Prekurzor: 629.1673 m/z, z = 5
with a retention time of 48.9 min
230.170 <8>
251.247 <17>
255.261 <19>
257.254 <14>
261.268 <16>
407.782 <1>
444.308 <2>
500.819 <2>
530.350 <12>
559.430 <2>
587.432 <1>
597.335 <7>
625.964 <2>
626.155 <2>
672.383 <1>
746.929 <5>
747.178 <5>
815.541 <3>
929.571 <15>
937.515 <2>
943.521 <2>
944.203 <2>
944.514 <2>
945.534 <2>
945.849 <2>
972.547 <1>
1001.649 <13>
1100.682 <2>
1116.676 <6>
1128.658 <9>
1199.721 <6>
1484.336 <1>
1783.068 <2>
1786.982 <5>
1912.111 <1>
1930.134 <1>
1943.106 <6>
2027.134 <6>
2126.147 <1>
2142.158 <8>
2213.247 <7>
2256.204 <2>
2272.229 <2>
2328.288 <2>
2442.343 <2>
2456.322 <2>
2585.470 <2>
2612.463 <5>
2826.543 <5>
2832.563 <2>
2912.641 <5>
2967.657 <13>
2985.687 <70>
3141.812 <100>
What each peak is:
530.350  y3
444.308  y4 2+
1001.649  y5
1943.106  y11
2213.247  y14
2328.288  y15
2442.343  y16
587.432  b1
407.782  b3 2+
929.571  b4
500.819  b5 2+
1128.658  b6
1199.721  b7
1783.068  b10
1912.111  b11
2027.134  b12
2612.463  b15
559.430  a1
1100.682  a6
3141.812  precursor
230.170  intact tag
Best hit: [TMT6plex]-K[TMT6plex]LNDAQAPK[TMT6plex]EEDNNK[TMT6plex]PGK[TMT6plex]
Confidence: 0.99
PTMs: a TMT 6/10/11-plex tag on the N-terminus, a TMT 6/10/11-plex tag on K1, a TMT 6/10/11-plex tag on K9, a TMT 6/10/11-plex tag on K15 and a TMT 6/10/11-plex tag on K18
Elemental formula: C123[13C]20H238N31[15N]5O41
Share of listed intensity explained: 47%
Cleavages seen: 13 of 17
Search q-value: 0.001
Species: Staphylococcus aureus

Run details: Taxonomy: Mus musculus. Sample conditions: material: small intestinal organoids. Protease for the digest: trypsin. The data come from Orbitrap Exploris 480.